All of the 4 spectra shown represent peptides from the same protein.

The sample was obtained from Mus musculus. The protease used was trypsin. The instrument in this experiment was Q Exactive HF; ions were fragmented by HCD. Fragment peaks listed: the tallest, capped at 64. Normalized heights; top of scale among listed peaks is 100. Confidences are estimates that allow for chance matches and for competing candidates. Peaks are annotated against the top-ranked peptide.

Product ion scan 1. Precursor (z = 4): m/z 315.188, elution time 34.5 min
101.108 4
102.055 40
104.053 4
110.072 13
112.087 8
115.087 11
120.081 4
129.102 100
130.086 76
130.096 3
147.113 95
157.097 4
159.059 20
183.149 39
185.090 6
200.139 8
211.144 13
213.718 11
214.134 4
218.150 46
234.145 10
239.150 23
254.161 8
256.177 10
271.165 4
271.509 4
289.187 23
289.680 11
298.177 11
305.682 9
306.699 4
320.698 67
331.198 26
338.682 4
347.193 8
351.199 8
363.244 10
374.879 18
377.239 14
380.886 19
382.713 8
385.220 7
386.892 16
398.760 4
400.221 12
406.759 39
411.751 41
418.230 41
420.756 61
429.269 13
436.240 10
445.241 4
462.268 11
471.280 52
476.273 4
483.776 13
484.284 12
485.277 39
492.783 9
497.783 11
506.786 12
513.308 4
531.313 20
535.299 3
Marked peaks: y1-H2O at 129.102 | y1 at 147.113 | y1-NH3 at 130.086 | b5²⁺ at 320.698 | b7²⁺ at 420.756 | y2 at 218.150 | y4 at 418.230 | b7-H2O²⁺ at 411.751 | imm(E) at 102.055 | b8²⁺ at 485.277 | b2-NH3 at 239.150 | y3 at 289.187 | y10³⁺ at 386.892 | b6²⁺ at 377.239 | y4-H2O at 400.221 | b4 at 484.284 | y8-H2O²⁺ at 436.240 | b2 at 256.177 | y2-H2O at 200.139 | imm(R-NH3) at 112.087 | int(RLD) at 385.220 | b8-H2O²⁺ at 476.273 | y8²⁺ at 445.241 | imm(K) at 101.108 | b5³⁺ at 214.134 | b2-NH3²⁺ at 120.081
Putative IDs: {"VRLDRLSEAAK": 0.99}

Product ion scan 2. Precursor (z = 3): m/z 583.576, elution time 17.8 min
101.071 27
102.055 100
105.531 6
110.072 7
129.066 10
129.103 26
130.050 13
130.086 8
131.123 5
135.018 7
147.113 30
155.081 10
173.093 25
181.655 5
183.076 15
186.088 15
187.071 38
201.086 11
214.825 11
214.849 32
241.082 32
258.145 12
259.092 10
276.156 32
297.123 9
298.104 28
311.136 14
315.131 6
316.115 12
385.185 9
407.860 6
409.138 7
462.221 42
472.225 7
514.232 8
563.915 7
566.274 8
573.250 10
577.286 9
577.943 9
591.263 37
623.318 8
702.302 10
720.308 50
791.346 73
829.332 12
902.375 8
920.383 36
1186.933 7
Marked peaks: a1 at 102.055 | y7 at 791.346 | y6 at 720.308 | y4 at 462.221 | int(EG) at 187.071 | y5 at 591.263 | y8 at 920.383 | int(EE-H2O) at 241.082 | y2 at 276.156 | y1 at 147.113 | int(EGE-H2O) at 298.104 | imm(Q) at 101.071 | y1-H2O at 129.103 | a2 at 173.093 | int(QG) at 186.088 | b2-H2O at 183.076 | b3-H2O at 311.136 | b8 at 829.332 | int(EGE) at 316.115 | y2-H2O at 258.145 | b2 at 201.086 | y5-H2O at 573.250 | int(EE) at 259.092 | y6-H2O at 702.302 | int(AQGQ) at 385.185 | y1-NH3 at 130.086 | y8-H2O at 902.375 | b5 at 514.232 | int(GQE) at 315.131
Putative IDs: {"EAQGQEGEEAEEGEEK": 0.99}

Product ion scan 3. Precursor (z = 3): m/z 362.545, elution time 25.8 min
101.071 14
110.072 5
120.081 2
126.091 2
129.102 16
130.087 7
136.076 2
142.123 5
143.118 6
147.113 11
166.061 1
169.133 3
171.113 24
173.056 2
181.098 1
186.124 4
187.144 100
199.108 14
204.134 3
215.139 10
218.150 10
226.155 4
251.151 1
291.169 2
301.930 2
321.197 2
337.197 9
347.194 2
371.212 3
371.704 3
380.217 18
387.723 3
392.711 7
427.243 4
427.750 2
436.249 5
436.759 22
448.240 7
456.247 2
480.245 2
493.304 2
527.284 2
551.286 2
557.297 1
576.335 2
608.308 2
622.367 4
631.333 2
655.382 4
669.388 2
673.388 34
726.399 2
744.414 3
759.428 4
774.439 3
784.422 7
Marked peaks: a2 at 187.144 | y6 at 673.388 | int(PT-CO) at 171.113 | y1-H2O at 129.102 | int(PT) at 199.108 | y1 at 147.113 | b2 at 215.139 | y2 at 218.150 | y6²⁺ at 337.197 | y1-NH3 at 130.087 | y4 at 448.240 | y8²⁺ at 436.249 | int(PK) at 226.155 | y8-H2O²⁺ at 427.243 | y6-H2O at 655.382 | y7 at 774.439 | y7²⁺ at 387.723 | int(PKTEA) at 527.284 | int(PKTE) at 456.247 | y5 at 576.335 | y8³⁺ at 291.169 | y3 at 347.194 | int(PT-H2O) at 181.098
Putative IDs: {"TLPTPKTEAK": 0.99}

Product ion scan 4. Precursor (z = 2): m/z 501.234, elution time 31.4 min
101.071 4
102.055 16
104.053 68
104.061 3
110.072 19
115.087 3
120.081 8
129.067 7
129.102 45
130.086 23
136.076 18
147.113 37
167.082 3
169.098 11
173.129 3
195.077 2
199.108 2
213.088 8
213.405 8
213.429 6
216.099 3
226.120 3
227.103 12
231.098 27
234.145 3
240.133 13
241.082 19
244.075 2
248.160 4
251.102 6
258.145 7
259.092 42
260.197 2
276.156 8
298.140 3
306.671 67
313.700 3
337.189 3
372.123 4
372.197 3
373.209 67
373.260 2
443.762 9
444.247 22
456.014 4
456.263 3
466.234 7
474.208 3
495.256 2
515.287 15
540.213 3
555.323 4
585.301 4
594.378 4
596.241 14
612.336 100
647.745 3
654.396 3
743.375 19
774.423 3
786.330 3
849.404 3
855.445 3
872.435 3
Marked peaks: y6 at 612.336 | imm(M) at 104.053 | y6²⁺ at 306.671 | y3 at 373.209 | y1-H2O at 129.102 | b2 at 259.092 | y1 at 147.113 | a2 at 231.098 | y1-NH3 at 130.086 | y4 at 444.247 | b2-H2O at 241.082 | y7 at 743.375 | a1 at 102.055 | y5 at 515.287 | int(PAA) at 240.133 | int(PE) at 227.103 | int(PA) at 169.098 | y2 at 276.156 | y5²⁺ at 258.145 | int(PAAPE) at 466.234 | b3-H2O at 372.123 | y7²⁺ at 372.197 | int(PAAP) at 337.189 | b5-H2O at 540.213 | int(APE) at 298.140 | int(PE-CO) at 199.108
Putative IDs: {"EEMPAAPEK": 0.99}

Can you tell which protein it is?
Neurofilament heavy polypeptide (Nefh, P19246).

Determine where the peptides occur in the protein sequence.
VRLDRLSEAAK (293-303), EAQGQEGEEAEEGEEK (475-490), TLPTPKTEAK (908-917), EEMPAAPEK (1012-1020).

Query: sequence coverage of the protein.
The peptides cover 46 of the 1090 residues, i.e. 4%.